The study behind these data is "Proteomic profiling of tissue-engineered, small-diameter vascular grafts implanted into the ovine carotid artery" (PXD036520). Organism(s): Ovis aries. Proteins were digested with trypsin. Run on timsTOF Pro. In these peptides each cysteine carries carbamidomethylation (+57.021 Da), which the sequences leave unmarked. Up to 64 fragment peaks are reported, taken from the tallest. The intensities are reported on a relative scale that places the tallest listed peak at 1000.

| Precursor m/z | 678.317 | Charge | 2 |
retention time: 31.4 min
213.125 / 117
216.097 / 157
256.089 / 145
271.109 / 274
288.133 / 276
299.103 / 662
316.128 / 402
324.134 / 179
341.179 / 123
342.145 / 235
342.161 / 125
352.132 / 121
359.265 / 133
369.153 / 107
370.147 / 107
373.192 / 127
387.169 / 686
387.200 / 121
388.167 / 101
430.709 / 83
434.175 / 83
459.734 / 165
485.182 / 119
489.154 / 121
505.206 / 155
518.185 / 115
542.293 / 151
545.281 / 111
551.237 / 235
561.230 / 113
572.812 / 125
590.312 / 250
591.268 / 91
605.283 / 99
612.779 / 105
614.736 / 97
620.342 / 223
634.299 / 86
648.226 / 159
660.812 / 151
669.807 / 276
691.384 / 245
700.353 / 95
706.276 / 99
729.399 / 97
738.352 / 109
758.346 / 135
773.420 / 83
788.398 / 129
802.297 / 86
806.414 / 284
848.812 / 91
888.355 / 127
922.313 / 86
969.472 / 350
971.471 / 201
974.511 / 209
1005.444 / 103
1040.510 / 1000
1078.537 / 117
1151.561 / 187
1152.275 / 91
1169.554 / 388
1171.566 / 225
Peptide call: WEAYDATCLVK
P(correct): 99%
Mods: only the fixed ones; Calculated mass: 1354.6227 Da; Matched intensity: 41%; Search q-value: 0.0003; Measured neutral mass: 1354.619 Da; Residues the ladder does not order: T7-C8, L9-K11
Peak annotations:
213.125 / 117 = unassigned
216.097 / 157 = unassigned
256.089 / 145 = unassigned
271.109 / 274 = unassigned
288.133 / 276 = a2
299.103 / 662 = unassigned
316.128 / 402 = b2
324.134 / 179 = unassigned
341.179 / 123 = unassigned
342.145 / 235 = unassigned
342.161 / 125 = unassigned
352.132 / 121 = unassigned
359.265 / 133 = y3
369.153 / 107 = b3-18
370.147 / 107 = unassigned
373.192 / 127 = int CLV
387.169 / 686 = b3
387.200 / 121 = unassigned
388.167 / 101 = unassigned
430.709 / 83 = unassigned
434.175 / 83 = unassigned
459.734 / 165 = unassigned
485.182 / 119 = unassigned
489.154 / 121 = unassigned
505.206 / 155 = unassigned
518.185 / 115 = unassigned
542.293 / 151 = unassigned
545.281 / 111 = unassigned
551.237 / 235 = unassigned
561.230 / 113 = unassigned
572.812 / 125 = unassigned
590.312 / 250 = unassigned
591.268 / 91 = unassigned
605.283 / 99 = unassigned
612.779 / 105 = unassigned
614.736 / 97 = unassigned
620.342 / 223 = y5
634.299 / 86 = unassigned
648.226 / 159 = unassigned
660.812 / 151 = unassigned
669.807 / 276 = precursor-17^2+
691.384 / 245 = y6
700.353 / 95 = unassigned
706.276 / 99 = unassigned
729.399 / 97 = unassigned
738.352 / 109 = unassigned
758.346 / 135 = unassigned
773.420 / 83 = unassigned
788.398 / 129 = y7-18
802.297 / 86 = unassigned
806.414 / 284 = y7
848.812 / 91 = unassigned
888.355 / 127 = unassigned
922.313 / 86 = unassigned
969.472 / 350 = y8
971.471 / 201 = unassigned
974.511 / 209 = unassigned
1005.444 / 103 = unassigned
1040.510 / 1000 = y9
1078.537 / 117 = unassigned
1151.561 / 187 = y10-18
1152.275 / 91 = unassigned
1169.554 / 388 = y10
1171.566 / 225 = unassigned